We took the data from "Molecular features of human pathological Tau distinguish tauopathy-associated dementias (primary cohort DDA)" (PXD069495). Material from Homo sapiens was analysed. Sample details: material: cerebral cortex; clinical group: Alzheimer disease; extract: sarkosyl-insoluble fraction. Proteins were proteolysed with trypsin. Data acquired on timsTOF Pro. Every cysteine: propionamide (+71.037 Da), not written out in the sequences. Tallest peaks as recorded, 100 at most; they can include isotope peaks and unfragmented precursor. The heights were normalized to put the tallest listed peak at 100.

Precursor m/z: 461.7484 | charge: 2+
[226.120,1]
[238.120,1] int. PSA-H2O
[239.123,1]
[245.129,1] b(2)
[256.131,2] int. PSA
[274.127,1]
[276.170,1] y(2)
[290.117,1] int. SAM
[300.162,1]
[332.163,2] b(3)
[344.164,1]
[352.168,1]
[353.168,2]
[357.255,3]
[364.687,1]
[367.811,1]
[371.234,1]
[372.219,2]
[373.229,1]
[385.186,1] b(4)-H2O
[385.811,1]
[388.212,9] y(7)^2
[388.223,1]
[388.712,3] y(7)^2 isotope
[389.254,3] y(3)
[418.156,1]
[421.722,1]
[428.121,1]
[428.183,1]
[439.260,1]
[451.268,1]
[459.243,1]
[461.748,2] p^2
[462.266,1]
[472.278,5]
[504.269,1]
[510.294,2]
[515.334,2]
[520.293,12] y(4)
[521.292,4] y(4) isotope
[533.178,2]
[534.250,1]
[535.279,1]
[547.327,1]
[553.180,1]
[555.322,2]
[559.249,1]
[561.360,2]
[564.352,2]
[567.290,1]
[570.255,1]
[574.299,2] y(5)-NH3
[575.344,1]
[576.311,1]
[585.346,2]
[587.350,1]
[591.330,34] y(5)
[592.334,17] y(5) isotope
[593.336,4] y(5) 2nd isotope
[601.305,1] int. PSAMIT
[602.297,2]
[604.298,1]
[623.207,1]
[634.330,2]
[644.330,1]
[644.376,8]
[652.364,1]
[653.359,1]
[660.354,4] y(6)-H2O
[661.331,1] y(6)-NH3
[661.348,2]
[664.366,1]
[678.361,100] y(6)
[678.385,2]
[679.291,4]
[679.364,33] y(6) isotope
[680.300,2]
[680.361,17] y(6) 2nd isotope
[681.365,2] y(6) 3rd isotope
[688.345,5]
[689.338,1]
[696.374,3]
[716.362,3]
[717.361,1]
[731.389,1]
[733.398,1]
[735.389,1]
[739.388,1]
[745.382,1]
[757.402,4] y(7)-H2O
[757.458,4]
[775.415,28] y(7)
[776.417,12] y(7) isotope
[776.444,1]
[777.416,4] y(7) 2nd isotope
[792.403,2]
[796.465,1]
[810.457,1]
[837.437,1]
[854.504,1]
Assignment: FPSAMITR (near certain)
Mods: none | Molecular formula: C41H67N11O11S | Mass error: +8.7 ppm | Share of listed intensity explained: 73% | Bonds covered: 6 of 7 | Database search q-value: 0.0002 | Taxon: Homo sapiens | Observed mass: 921.482 Da | Peptide ends: one end was not made by the enzyme